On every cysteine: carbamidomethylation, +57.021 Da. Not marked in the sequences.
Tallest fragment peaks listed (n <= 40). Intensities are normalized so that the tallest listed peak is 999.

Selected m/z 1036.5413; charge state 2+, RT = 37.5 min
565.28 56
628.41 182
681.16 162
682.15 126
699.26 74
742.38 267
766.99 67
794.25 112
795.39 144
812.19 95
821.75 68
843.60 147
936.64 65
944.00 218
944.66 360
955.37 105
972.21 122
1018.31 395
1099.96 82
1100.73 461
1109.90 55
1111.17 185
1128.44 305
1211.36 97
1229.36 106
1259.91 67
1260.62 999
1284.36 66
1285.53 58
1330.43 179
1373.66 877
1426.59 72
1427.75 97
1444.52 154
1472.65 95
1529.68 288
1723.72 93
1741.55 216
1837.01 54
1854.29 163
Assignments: {"y6": 628.41, "y7": 742.38, "y8": 843.60, "y9": 944.66, "y11": 1100.73, "y12": 1260.62, "y13": 1373.66, "y14": 1472.65, "y15": 1529.68, "y16 2+": 821.75, "y18 2+": 936.64, "b7": 699.26, "b8": 812.19, "b11": 1128.44, "b12": 1229.36, "b13": 1330.43, "b14": 1444.52, "b17": 1741.55, "b7-H2O": 681.16, "b8-H2O": 794.25, "b8-NH3": 795.39, "b9-NH3": 955.37, "b12-H2O": 1211.36, "b14-H2O": 1426.59, "b14-NH3": 1427.75, "b17-H2O": 1723.72, "b18-H2O": 1837.01, "b9 or y19 2+": 972.21}
Suggested sequence: EANDLGVICGVTTNPSLIAK (prob. 99%)
Mods: only the fixed ones | Chemical formula: C88H150N24O31S | Calculated mass: 2071.0620 Da | Mass error: +2.9 ppm | Intensity explained: 80% | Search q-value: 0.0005 | Source protein: Probable transaldolase (tal, A0A136WCU6) | Species: Anaerotignum neopropionicum | Measured neutral mass: 2071.068 Da | Residues the ladder does not order: E1-A2, N3-D4, G10-V11, P15-L17, I18-K20

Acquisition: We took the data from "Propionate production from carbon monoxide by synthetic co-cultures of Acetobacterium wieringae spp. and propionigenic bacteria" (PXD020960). The study's record names Acetobacterium wieringae and Anaerotignum neopropionicum DSM 3847. The sample: strain: Acetobacterium wieringae strain JM + Anaerotignum neopropionicum DSM 3847; material: cell pellet; treatment: carbon monoxide with 20 mM acetate; medium: basal medium with 1 mM formate, 0.1 g/L yeast extract, 20 mM acetate, CO/N2/CO2 (50:30:20) headspace; time: day 15; extract: SDS lysate, in-gel trypsin digest; fraction: gel slice 3. The proteins were cleaved with trypsin. Acquisition: CID on LTQ Orbitrap. Fragment m/z values are accurate only to about 0.5.